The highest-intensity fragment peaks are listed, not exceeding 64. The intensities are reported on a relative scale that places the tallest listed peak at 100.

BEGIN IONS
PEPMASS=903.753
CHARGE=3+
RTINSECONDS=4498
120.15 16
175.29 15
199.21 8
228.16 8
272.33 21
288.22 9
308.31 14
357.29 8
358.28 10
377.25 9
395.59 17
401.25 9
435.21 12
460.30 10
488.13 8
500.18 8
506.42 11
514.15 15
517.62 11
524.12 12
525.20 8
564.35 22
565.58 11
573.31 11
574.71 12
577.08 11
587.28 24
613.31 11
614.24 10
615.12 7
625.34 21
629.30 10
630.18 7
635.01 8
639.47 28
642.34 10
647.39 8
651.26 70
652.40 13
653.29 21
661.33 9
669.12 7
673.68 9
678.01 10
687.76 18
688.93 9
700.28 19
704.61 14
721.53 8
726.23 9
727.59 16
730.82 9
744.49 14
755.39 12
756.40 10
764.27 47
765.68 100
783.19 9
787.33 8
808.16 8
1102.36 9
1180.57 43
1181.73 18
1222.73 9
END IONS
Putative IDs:
  NTC[Carbamidomethyl]EHIYDFPPLSEELISEM[Oxidation]IR - 99%
Formula: C118H181N29O40S2
Theoretical neutral mass: 2708.2462 Da
Bonds covered: 12 of 21
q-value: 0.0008
Protein match: Protein unc-119 homolog A (Unc119, Q9Z2R6)
Location: 188-209
Protein's organism: Mus musculus
Precursor neutral mass: 2708.237 Da
Order not fixed by the main ion series: N1-H5, Y7-F9, S13-L16
Annotation: imm F = 120.15, y1 = 175.29, b2-NH3 = 199.21, y2 = 288.22, y3 = 435.21, b4-NH3 = 488.13, y4 = 564.35, b10++ = 639.47, b5 = 642.34, y5 = 651.26, y5 isotope = 652.40, b11++ = 687.76, b12++ = 744.49, b6 = 755.39, y6 = 764.27, y13++ = 765.68, b9 = 1180.57, b9 isotope = 1181.73, y10 = 1222.73

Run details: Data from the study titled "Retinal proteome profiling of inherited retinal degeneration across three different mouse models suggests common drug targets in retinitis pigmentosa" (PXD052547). The biological material was derived from Mus musculus. Sample conditions: material: retina; genotype: RhoP23H/WT heterozygous; health: retinitis pigmentosa model (autosomal dominant). The digesting enzyme was trypsin. Peptides were fragmented with HCD and the spectra were recorded on Orbitrap Fusion Lumos. Expect fragment mass errors of up to 0.5 m/z.